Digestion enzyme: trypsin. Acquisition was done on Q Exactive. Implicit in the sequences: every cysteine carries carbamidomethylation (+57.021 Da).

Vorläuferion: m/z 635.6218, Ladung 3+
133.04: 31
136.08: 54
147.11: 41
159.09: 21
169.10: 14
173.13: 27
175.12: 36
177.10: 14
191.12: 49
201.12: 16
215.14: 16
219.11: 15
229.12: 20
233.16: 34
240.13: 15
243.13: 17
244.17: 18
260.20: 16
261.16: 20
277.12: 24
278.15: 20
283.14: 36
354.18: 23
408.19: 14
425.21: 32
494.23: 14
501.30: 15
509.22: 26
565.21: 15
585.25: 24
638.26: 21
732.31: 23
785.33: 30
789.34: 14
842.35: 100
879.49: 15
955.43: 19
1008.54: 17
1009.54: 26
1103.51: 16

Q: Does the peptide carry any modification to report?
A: Modifications to report: none.

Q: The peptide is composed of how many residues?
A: 17 residues.

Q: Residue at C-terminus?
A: The residue is lysine (K).

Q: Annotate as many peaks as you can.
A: 147.11 is y1 +K, 278.15 is y2 +M, 509.22 is y4 +CA, 638.26 is y5 +E, 785.33 is y6 +F, 842.35 is y7 +G, 955.43 is y8 +L, 219.11 is b2 +AF, 1103.51 is b11-NH3, 191.12 is a2, 283.14 is int. PAN, 354.18 is int. PANA, 425.21 is int. PANAA, 585.25 is int. PANAAC, 133.04 is Imm-C(cam)

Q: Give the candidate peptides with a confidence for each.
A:
1) AFPANAACFLGFECAMK, confident

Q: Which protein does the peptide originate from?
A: Mitochondrial carnitine/acylcarnitine carrier protein (A0A8C4ERX5), residues 345 to 361 (other genes whose proteins hold it: 1).